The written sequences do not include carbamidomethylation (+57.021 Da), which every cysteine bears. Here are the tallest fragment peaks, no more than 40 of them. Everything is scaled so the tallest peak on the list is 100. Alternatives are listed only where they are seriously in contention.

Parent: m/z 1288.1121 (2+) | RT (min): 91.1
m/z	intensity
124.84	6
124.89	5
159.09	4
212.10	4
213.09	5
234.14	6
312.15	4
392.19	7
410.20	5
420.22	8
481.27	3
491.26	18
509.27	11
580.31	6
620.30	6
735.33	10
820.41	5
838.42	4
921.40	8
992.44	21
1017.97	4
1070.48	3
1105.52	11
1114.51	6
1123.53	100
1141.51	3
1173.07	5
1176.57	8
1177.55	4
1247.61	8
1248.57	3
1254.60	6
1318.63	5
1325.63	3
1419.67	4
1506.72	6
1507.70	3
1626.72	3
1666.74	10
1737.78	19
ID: ETVPGGPTVACSTAAAIAWDEAWSK
Match probability: 99%
Runners-up: none close
Precursor error: +1.4 ppm
Matched intensity: 83%
Bond coverage: 17 of 24
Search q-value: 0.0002
Neutral mass: 2574.210 Da
Order taken from the database: E1-T2, P4-G6, P7-V9, S12-T13, S24-K25
Identified fragments: 159.09 -> imm W | 212.10 -> internal PGG | 213.09 -> b2-H2O | 234.14 -> y2 | 312.15 -> b3-H2O | 410.20 -> internal PGGPT | 420.22 -> y3 | 491.26 -> y4 | 509.27 -> internal PGGPTV | 620.30 -> y5 | 735.33 -> y6 | 820.41 -> b9-H2O | 838.42 -> b9 | 921.40 -> y7 | 992.44 -> y8 | 1017.97 -> y19++ | 1105.52 -> y9 | 1114.51 -> y22-H2O++ | 1123.53 -> y22++ | 1173.07 -> y23++ | 1176.57 -> y10 | 1247.61 -> y11 | 1318.63 -> y12 | 1506.72 -> y14 | 1666.74 -> y15 | 1737.78 -> y16

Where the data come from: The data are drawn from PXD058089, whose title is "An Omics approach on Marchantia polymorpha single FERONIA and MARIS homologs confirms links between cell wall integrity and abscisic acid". The sample was taken from Marchantia polymorpha. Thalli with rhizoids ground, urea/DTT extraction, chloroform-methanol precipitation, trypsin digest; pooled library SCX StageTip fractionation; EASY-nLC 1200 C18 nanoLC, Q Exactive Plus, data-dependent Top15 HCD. Recorded for this sample: run type: fraction series; material: thallus with rhizoids; pooled conditions: Tak-1, Tak-2, Mpfer-1, Mpmri-1; extract: strong cation exchange fractionation; fraction: SCX fraction 5. Enzymatic digestion was performed using trypsin. Peptides were fragmented with HCD and the spectra were recorded on Q Exactive Plus.